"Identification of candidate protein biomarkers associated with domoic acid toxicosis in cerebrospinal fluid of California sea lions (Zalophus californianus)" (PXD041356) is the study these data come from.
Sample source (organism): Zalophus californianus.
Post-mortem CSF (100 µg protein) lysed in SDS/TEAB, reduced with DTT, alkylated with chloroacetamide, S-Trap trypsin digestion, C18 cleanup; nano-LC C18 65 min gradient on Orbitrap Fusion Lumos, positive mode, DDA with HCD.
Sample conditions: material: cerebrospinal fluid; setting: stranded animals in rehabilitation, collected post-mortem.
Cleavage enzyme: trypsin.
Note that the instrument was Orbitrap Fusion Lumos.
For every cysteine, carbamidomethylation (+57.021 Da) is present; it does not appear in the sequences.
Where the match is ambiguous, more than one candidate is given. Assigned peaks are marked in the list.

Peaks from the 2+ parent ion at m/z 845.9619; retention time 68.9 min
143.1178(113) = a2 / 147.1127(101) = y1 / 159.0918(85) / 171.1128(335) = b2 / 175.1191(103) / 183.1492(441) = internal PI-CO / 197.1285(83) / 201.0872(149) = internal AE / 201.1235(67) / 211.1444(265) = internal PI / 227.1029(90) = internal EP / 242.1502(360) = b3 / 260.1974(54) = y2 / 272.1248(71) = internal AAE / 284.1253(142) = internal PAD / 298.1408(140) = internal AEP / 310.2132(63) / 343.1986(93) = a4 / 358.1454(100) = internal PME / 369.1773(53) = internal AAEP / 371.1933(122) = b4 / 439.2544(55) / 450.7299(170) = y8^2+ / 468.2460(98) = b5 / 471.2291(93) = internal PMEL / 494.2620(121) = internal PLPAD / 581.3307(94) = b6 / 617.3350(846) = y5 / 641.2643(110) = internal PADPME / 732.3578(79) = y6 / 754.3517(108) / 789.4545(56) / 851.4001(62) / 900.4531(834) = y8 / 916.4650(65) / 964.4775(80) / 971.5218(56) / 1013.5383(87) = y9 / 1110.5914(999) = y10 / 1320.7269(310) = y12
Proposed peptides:
1. VAAEPIPLPADPMELK	99%
Mods: none
Precursor error: +4.8 ppm
Explained intensity: 88%
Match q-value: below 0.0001